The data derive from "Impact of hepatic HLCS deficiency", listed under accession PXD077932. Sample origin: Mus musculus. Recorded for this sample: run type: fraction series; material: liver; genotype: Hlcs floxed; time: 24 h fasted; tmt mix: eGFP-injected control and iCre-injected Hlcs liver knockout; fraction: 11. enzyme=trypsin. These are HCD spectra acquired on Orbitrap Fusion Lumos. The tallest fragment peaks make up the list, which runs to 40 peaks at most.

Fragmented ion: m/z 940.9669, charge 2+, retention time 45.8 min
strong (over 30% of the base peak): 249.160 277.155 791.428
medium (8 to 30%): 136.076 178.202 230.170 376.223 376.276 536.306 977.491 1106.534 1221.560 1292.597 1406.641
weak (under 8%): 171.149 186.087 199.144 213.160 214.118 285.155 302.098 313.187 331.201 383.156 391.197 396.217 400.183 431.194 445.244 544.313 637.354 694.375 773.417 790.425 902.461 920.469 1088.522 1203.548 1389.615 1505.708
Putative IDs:
1. YLVVNADEGEPGTC[+57.0215]K[+229.1629] - confident
PTMs: carbamidomethylation on C14 and a TMT 6/10/11-plex tag on K15; Molecular formula: C78[13C]4H130N19[15N]O28S; Monoisotopic mass: 1879.9189 Da; Precursor mass error: +0.2 ppm; Matched intensity: 89%; Backbone bonds with an ion: 13 of 14; Species: Mus musculus; Order not shown by the fragments: Y1-L2
Explained peaks: y1 376.276; y2 536.306; y3 637.354; y4 694.375; y5 791.428; y6 920.469; y7 977.491; y8 1106.534; y9 1221.560; y10 1292.597; y11 1406.641; y12 1505.708; b2 277.155; b3 376.223; y5-H2O 773.417; y6-H2O 902.461; y8-H2O 1088.522; y9-H2O 1203.548; y11-NH3 1389.615; a2 249.160; internal VV-CO 171.149; internal NA 186.087; internal VV 199.144; internal LV 213.160; internal VN 214.118; internal VNA 285.155; internal DEG 302.098; internal VVN 313.187; internal VNAD 400.183; immonium Y 136.076; tag ion 230.170